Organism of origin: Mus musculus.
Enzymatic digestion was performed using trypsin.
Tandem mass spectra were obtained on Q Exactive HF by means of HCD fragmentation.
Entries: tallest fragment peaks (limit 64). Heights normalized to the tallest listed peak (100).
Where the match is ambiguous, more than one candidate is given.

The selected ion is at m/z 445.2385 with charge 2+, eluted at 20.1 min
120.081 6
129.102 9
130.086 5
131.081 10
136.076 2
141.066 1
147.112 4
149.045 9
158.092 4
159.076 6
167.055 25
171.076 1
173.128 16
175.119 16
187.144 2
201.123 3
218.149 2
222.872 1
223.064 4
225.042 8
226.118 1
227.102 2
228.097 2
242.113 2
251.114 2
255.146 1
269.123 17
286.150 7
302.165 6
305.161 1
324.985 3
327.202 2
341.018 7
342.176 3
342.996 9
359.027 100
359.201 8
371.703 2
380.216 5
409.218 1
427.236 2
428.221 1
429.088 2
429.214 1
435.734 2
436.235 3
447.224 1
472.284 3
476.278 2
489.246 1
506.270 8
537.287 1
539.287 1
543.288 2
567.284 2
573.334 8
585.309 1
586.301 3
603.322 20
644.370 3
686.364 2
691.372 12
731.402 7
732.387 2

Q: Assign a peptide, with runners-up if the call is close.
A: SASATLPSR, very strong, 98%

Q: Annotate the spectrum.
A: y1 = 175.119; y3 = 359.201; y4 = 472.284; y5 = 573.334; y6 = 644.370; y7 = 731.402; b2 = 159.076; y1-NH3 = 158.092; y3-NH3 = 342.176; b2-H2O = 141.066; b3-H2O = 228.097; a2 = 131.081; precursor-H2O++ = 436.235
Likely also present: ERPPSFR, charge 2, m/z 444.74; its peaks: b2 = 286.150; y3 = 409.218; y4 = 506.270; b5 = 567.284; y5 = 603.322